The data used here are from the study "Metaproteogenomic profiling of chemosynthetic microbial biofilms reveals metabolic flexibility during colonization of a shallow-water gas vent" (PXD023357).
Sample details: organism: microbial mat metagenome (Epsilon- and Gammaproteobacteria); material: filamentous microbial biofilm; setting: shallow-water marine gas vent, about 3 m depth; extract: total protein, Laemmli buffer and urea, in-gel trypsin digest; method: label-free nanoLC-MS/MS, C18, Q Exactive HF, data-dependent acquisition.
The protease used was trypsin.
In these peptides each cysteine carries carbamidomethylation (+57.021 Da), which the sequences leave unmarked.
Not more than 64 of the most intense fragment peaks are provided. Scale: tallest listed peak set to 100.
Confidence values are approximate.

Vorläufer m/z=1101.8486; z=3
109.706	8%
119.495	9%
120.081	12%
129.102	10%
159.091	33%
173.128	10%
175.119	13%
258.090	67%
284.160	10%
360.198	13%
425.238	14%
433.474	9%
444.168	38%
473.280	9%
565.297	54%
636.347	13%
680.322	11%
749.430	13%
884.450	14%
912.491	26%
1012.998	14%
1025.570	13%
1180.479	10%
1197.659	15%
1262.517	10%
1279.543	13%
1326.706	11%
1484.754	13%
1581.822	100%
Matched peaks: 1581.82 [y14], 258.09 [internal PC], 444.17 [internal PCW], 159.09 [immonium W], 912.49 [y7], 1197.66 [y10], 1013.00 [y17(2+)], 884.45 [y15(2+)], 1484.75 [y13], 749.43 [y6], 360.20 [y3], 1025.57 [y8], 1279.54 [b12], 636.35 [y5], 175.12 [y1], 1326.71 [y11], 1180.48 [b11], 1262.52 [b12-NH3], 473.28 [y4]
Peptide matches:
* MSNSAGM(+15.99)ADLWVPCWPGTETALYLYLANR | 0.70
* M(+15.99)SNSAGMADLWVPCWPGTETALYLYLANR | 0.25
Same sequence; the site is what is uncertain.
Observed mass: 3302.524 Da